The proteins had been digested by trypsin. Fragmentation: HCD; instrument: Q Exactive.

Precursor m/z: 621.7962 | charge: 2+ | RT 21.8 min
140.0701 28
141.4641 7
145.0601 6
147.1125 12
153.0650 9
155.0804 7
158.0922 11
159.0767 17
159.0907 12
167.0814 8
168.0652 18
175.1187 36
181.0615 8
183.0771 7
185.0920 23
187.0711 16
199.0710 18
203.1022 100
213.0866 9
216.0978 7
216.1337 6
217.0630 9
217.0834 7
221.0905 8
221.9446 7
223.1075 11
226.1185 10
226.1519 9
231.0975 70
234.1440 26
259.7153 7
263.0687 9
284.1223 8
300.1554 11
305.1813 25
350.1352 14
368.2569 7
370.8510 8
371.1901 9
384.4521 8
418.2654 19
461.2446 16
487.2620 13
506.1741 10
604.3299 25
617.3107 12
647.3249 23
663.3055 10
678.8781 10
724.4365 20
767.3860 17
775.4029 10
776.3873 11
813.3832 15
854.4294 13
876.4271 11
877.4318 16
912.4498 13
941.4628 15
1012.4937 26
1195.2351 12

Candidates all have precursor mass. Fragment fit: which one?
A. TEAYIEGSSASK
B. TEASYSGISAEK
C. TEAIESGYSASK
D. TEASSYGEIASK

D fits best.

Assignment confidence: high
Fragment assignments: 147.11 -> y1; 203.10 -> a2; 213.09 -> b2-H2O; 216.13 -> y2-H2O; 231.10 -> b2; 234.14 -> y2; 284.12 -> b3-H2O; 300.16 -> internal GEI; 305.18 -> y3; 350.14 -> internal YGE; 371.19 -> internal GEIA; 418.27 -> y4; 604.33 -> y6; 767.39 -> y7; 854.43 -> y8; 941.46 -> y9; 1012.49 -> y10